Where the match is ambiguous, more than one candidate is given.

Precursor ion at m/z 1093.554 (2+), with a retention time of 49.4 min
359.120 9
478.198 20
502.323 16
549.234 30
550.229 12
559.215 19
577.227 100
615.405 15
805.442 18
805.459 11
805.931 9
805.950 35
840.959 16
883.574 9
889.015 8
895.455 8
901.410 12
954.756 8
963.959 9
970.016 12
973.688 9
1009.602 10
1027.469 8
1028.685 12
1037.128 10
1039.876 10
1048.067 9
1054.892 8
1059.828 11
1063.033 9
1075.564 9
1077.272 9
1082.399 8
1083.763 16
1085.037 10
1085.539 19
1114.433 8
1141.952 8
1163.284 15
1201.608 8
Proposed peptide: DEGGFAPNILENNEALELLK
Estimated probability: 0.90
Mods: none; Share of listed intensity explained: 51%; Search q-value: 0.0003; Taxon: Mus musculus
Fragment annotation: b4 = 359.120; y4 = 502.323; a6 = 549.234; b6-H2O = 559.215; b6 = 577.227; y5 = 615.405; y14(2+) = 805.442; y14(2+) isotope = 805.950; y15(2+) = 840.959; b9 = 901.410; prec-NH3(2+) = 1085.037; prec-NH3(2+) isotope = 1085.539

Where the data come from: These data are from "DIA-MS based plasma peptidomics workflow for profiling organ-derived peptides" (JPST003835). Taxonomy: Mus musculus. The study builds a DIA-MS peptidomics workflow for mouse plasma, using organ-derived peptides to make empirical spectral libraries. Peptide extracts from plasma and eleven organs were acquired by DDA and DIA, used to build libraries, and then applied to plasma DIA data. The sample: material: muscle; extract: endogenous peptide extract. No protease step here; the peptides were measured undigested. Analysis was carried out on timsTOF HT.